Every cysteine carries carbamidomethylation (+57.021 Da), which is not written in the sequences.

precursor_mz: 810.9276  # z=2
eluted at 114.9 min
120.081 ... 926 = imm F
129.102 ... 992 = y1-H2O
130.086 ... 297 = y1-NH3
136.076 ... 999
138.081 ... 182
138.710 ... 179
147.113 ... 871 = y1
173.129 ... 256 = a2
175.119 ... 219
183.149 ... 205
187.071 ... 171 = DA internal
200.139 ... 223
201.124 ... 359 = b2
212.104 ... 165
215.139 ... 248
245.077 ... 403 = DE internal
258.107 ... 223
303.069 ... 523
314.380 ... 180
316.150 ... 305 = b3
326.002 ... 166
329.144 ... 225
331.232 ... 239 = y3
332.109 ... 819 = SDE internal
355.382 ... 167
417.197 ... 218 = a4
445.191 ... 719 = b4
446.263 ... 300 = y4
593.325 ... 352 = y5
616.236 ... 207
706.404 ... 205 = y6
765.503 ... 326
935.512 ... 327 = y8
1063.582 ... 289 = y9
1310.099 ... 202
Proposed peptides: {"ISDEIQTQIFDALK": 0.99}
Chemical formula: C72H117N17O25
Mass error: -0.0 ppm
Share of listed intensity explained: 63%
Cleavages seen: 10 of 13
Order not shown by the fragments: I1-S2, T7-Q8, A12-L13

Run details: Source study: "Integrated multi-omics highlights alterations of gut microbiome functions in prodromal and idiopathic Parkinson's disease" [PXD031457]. The protease here was trypsin. Instrument: Q Exactive HF.